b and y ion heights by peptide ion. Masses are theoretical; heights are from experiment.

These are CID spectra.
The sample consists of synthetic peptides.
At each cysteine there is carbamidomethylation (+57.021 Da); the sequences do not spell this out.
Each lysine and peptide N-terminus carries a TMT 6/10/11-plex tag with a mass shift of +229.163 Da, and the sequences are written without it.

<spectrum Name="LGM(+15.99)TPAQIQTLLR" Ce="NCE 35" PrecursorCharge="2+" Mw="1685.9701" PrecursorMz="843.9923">
<mz_array>343.254 816.449 1039.626 1140.674</mz_array>
<intensity_array>20 20 100 20</intensity_array>
<ann>"b1+" "b6+" "y9+" "y10+"</ann>
</spectrum>

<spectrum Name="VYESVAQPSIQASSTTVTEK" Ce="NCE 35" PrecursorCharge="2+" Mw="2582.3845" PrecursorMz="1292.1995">
<mz_array>376.276 492.302 505.318 606.366 621.345 705.434 708.377 789.433 806.482 807.445 878.482 907.530 938.515 994.562 1006.541 1046.552 1081.594 1103.593 1128.084 1152.631 1190.625 1280.690 1303.710 1393.774 1431.768 1480.806 1502.805 1577.858 1676.869 1705.917 1776.954 1777.917 1876.022 1878.965 1963.055 1978.033</mz_array>
<intensity_array>10 5 3 14 16 5 26 24 12 29 43 4 4 9 100 9 18 3 2 18 9 3 2 4 6 1 2 92 1 6 9 17 3 2 7 2</intensity_array>
<ann>"y1+" "b2+" "y2+" "y3+" "b3+" "y4+" "b4+" "y13++" "y5+" "b5+" "b6+" "y6+" "y16++" "y7+" "b7+" "y18++" "y8+" "b8+" "y19++" "y9+" "b9+" "y10+" "b10+" "y11+" "b11+" "y12+" "b12+" "y13+" "b14+" "y14+" "y15+" "b15+" "y16+" "b16+" "y17+" "b17+"</ann>
</spectrum>

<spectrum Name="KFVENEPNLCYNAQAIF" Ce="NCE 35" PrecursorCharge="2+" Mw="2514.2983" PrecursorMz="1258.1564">
<mz_array>587.428 708.898 734.497 765.440 833.565 845.455 926.987 962.608 984.008 1019.527 1076.651 1083.556 1119.075 1175.617 1205.693 1302.746 1310.620 1416.789 1529.873 1689.903 1852.967 1967.010</mz_array>
<intensity_array>4 5 3 6 7 8 5 10 17 22 9 67 100 62 37 1 4 6 12 4 4 2</intensity_array>
<ann>"b1+" "b8++" "b2+" "b9++" "b3+" "b10++" "b11++" "b4+" "b12++" "b13++" "b5+" "b14++" "b15++" "b16++" "b6+" "b7+" "y11+" "b8+" "b9+" "b10+" "b11+" "b12+"</ann>
</spectrum>